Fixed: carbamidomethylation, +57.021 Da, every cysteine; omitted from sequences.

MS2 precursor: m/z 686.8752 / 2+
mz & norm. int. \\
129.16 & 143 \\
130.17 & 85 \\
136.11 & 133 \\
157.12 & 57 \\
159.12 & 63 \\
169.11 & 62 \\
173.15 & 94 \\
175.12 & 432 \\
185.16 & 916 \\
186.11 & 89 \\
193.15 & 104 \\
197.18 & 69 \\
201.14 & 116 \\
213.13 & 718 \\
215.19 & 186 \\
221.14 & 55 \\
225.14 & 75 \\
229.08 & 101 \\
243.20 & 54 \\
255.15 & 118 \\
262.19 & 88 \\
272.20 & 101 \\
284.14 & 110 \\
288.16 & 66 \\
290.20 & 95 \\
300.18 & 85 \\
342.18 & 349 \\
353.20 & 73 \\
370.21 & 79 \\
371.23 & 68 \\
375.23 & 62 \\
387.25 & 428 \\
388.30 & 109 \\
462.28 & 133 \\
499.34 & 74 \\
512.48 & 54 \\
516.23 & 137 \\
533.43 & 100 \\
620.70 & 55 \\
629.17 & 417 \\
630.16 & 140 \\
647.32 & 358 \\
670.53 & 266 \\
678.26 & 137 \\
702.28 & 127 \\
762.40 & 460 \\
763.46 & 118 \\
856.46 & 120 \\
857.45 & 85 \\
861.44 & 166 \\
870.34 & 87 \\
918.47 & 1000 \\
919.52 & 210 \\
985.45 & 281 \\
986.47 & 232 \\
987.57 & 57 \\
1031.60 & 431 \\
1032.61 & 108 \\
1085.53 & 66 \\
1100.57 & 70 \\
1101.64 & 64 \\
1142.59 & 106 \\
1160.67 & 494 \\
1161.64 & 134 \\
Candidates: {"LVELGVDNASISR": "99%"}
Calculated mass: 1371.7358 Da | Precursor error: +0.0 ppm | Intensity explained: 57% | Bonds covered: 11 of 12 | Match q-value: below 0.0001 | Order not fixed by the main ion series: L1-V2
Annotated peaks:
- 157.12: y1-H2O+
- 175.12: y1+
- 185.16: a2+
- 213.13: b2+
- 262.19: y2+
- 342.18: b3+
- 375.23: y3+
- 462.28: y4+
- 512.48: b5+
- 516.23: y10++ or y5-NH3+
- 533.43: y5+
- 647.32: y6+
- 762.40: y7+
- 763.46: y7+ 13C
- 861.44: y8+
- 918.47: y9+
- 919.52: y9+ 13C
- 1031.60: y10+
- 1032.61: y10+ 13C
- 1142.59: y11-H2O+
- 1160.67: y11+
- 1161.64: y11+ 13C

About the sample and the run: The sample was taken from Mycolicibacterium smegmatis. The sample: material: whole cells; medium: Middlebrook 7H9; time: mid-exponential phase (OD600 0.8); genotype: wild type. Peptides were generated by digestion with trypsin. Tandem mass spectra were obtained on Orbitrap Fusion. Low-resolution MS/MS; allow 0.5 m/z on fragment masses.